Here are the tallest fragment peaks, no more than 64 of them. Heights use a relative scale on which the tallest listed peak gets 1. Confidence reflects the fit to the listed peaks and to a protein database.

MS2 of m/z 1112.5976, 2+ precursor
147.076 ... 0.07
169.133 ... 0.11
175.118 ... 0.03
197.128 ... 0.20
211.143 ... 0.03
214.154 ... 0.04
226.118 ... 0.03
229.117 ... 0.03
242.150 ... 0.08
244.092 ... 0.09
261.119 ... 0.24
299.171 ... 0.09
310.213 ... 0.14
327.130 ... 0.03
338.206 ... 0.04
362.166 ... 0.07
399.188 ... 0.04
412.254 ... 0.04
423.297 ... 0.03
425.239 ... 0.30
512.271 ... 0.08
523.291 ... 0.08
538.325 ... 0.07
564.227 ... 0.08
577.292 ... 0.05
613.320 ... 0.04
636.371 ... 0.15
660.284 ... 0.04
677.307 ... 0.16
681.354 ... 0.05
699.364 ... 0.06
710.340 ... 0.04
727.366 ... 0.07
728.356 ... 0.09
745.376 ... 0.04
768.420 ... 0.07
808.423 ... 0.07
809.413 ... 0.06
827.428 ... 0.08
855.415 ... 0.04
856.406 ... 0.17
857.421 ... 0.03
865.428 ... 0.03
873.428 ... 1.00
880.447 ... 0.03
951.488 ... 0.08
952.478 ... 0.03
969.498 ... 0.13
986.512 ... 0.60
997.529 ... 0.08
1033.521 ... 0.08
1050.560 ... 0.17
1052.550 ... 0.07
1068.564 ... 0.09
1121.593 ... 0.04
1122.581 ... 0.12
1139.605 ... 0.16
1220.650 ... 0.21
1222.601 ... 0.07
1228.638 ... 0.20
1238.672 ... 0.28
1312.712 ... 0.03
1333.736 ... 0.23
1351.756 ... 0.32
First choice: QILGQLDGGSVAVLPVIDSTNQ [0.99]
Mods: none | Explained intensity: 81% | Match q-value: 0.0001 | From protein: Bifunctional ligase/repressor BirA (birA, P06709) | Protein positions: 71-92 | Peptide ends: one end was not made by the enzyme | Order not fixed by the main ion series: Q1-I2, L3-G4, Q5-D7, G8-S10, P15-V16, D18-S19
Identified fragments:
- y8+, 873.428
- y9+, 986.512
- b14+, 1351.756
- int(PVID), 425.239
- b13+, 1238.672
- y2+, 261.119
- b14-H2O+, 1333.736
- b13-H2O+, 1220.650
- int(PV), 197.128
- b11-H2O+, 1050.560
- y8-NH3+, 856.406
- b12+, 1139.605
- y6+, 677.307
- b6-NH3+, 636.371
- int(VLP), 310.213
- b10+, 969.498
- b12-NH3+, 1122.581
- int(PV-CO), 169.133
- y2-NH3+, 244.092
- int(LGQ), 299.171
- b11+, 1068.564
- b5-NH3+, 523.291
- int(PVIDS), 512.271
- y5+, 564.227
- b2+, 242.150
- b10-H2O+, 951.488
- y3+, 362.166
- b8-NH3+, 808.423
- b7+, 768.420
- y1+, 147.076
- b4+, 412.254
- y6-NH3+, 660.284
- a2+, 214.154
- int(PVIDST), 613.320
- b3-NH3+, 338.206
- b12-H2O+, 1121.593
- y8-H2O+, 855.415
- b10-NH3+, 952.478
- int(LD), 229.117
- int(LPVI), 423.297
- int(LP), 211.143

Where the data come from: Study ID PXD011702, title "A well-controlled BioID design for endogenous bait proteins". Organism of origin: Homo sapiens. Sample details: strain: HCT116; material: cells; treatment: doxorubicin and biotin; dose: doxorubicin 1 µM; biotin 50 µM; time: 24 h; medium: McCoy's 5A with dialyzed FBS; extract: streptavidin enrichment of biotinylated proteins. The protease used was trypsin. The mass spectrometer was Q Exactive. Peaks come from MaxQuant's processed lists, in which most multiply charged fragments are given as 1+.